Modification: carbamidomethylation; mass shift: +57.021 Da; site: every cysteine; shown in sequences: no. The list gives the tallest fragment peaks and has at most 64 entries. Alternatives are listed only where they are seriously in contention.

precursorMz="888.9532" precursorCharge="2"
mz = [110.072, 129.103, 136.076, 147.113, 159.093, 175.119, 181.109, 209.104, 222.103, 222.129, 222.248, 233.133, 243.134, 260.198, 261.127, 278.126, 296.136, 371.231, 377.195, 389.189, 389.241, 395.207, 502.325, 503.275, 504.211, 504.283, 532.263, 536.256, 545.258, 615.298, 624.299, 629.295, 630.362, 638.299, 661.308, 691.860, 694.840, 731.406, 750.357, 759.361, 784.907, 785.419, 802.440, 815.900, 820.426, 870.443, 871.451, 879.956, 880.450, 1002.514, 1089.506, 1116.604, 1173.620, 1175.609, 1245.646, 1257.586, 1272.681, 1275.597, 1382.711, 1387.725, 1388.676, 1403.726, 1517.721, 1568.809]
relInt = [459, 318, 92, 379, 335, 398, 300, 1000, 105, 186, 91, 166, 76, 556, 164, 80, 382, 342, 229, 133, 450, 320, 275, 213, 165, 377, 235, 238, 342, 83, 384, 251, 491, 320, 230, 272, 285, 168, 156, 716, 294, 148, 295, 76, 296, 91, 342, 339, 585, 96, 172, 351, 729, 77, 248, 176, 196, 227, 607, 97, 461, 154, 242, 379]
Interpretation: HASVHENLNSWIELK (almost certain)
PTMs: none | Calculated monoisotopic mass: 1775.8955 Da | Intensity explained: 70% | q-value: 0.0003 | Neutral mass: 1775.892 Da | Stretches of unproven order: N7-S10
Annotated peaks:
ion	m/z
immonium H	110.072
y(1)-H2O	129.103
y(1)	147.113
immonium W	159.093
a(2)	181.109
b(2)	209.104
internal IE	243.134
y(2)	260.198
b(3)-H2O	278.126
b(3)	296.136
y(3)-H2O	371.231
b(4)-H2O	377.195
y(3)	389.241
b(4)	395.207
y(4)	502.325
b(5)	532.263
b(10)-H2O++	536.256
b(10)++	545.258
b(11)-H2O++	629.295
b(11)++	638.299
b(6)	661.308
y(11)++	691.860
b(12)++	694.840
b(13)-H2O++	750.357
b(13)++	759.361
y(13)++	784.907
b(14)++	815.900
y(14)++	820.426
precursor-H2O++	879.956
precursor-NH3++	880.450
b(10)	1089.506
y(9)	1116.604
y(10)	1245.646
b(11)-H2O	1257.586
b(11)	1275.597
y(11)	1382.711
b(12)	1388.676
b(13)	1517.721
y(13)	1568.809

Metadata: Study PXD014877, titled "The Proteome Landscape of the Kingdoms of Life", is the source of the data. Recorded for this sample: organism: Gallus gallus; fraction: high-pH fraction 7. Proteolysis was carried out with trypsin. Data were collected with HCD fragmentation on Q Exactive.